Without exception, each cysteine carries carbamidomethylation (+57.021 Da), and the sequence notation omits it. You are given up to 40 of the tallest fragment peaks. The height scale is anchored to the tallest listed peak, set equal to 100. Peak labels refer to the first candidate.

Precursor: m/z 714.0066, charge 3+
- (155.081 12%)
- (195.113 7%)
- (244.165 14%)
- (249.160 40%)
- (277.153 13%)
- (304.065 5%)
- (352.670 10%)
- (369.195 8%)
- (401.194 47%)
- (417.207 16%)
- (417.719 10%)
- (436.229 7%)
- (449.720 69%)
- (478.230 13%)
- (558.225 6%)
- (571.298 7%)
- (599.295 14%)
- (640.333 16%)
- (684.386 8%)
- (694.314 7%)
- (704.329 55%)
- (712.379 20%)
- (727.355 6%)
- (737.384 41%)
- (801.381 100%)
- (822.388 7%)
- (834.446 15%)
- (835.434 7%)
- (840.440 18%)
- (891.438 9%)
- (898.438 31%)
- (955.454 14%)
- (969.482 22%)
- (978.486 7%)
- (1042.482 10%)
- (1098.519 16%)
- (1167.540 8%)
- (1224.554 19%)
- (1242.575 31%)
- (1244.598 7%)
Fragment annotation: {"244.165": "y2 +PK", "478.230": "y4 +SM[Oxidation]", "704.329": "y6 +PE", "352.670": "y6²⁺", "801.381": "y7 +P", "401.194": "y7²⁺", "898.438": "y8 +P", "449.720": "y8²⁺", "955.454": "y9 +G", "1042.482": "y10 +S", "277.153": "b2 +LY", "599.295": "b5 +QGH", "712.379": "b6 +L", "840.440": "b7 +Q", "969.482": "b8 +E", "1098.519": "b9 +E", "1242.575": "b11 +SG", "640.333": "y6-CH4SO", "737.384": "y7-CH4SO", "369.195": "y7-CH4SO²⁺", "417.719": "y8-CH4SO²⁺", "978.486": "y10-CH4SO", "1167.540": "b10-H2O", "1224.554": "b11-H2O", "249.160": "a2", "571.298": "a5", "684.386": "a6", "155.081": "int GP", "195.113": "int PP", "436.229": "int QGHL", "558.225": "int PPESM[Oxidation]"}
Candidate peptides:
1. LYQGHLQEESGPPPESM[Oxidation]PK [very strong]
Mods: oxidation on M17
Mass error: +1.7 ppm
Explained intensity: 90%
Source protein: Small ribosomal subunit protein mS40 (MRPS18B, Q9Y676)
Precursor neutral mass: 2138.998 Da
Residues whose order the peaks leave open: L1-Y2, Q3-H5, P14-E15, S16-M17, P18-K19

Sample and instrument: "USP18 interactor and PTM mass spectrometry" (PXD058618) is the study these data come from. The sample was taken from Homo sapiens. Sample conditions: strain: HEK293T; material: cells (immunoprecipitate gel band); extract: anti-FLAG immunoprecipitation. The protease used was trypsin. Mass spectrometer: Q Exactive HF. Fragmentation method: HCD.